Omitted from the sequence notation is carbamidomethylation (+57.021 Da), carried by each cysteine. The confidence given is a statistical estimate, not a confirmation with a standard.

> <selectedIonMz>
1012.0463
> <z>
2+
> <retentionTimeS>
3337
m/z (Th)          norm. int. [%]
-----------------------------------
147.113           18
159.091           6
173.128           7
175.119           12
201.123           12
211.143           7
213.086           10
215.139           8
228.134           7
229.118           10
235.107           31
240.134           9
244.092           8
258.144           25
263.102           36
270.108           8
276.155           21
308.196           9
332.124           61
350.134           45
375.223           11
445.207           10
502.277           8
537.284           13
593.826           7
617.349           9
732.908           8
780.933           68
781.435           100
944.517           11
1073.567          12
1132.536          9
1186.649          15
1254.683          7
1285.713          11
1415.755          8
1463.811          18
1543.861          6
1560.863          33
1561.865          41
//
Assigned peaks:
147.113	y1
173.128	internal SL-28
201.123	internal SL
211.143	internal LP
215.139	internal TI
229.118	internal LD
235.107	a2
258.144	y2-18
263.102	b2
276.155	y2
308.196	internal LPP
332.124	b3-18
350.134	b3
375.223	y3
445.207	b4-18
502.277	internal PPLGH
617.349	y5
780.933	y14(2+)
781.435	y14(2+) isotope
1463.811	y13
1560.863	y14
1561.865	y14 isotope
Proposed sequence: DFSLPPLGHTILDELVEK
Est. probability: 90%
PTMs: none | Chemical formula: C93H147N21O29 | Monoisotopic mass: 2022.0674 Da | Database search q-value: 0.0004 | Residues the ladder does not order: D1-F2, P6-D13, E14-L15

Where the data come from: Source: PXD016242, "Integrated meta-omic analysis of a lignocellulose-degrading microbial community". The sample: organism: SEM1b microbial consortium (Ruminiclostridium thermocellum, Coprothermobacter proteolyticus, Methanothermobacter thermautotrophicus and others); material: cells from culture; medium: spruce cellulose medium; time: 18 h. The enzyme used for digestion was trypsin. Acquisition: HCD on Q Exactive.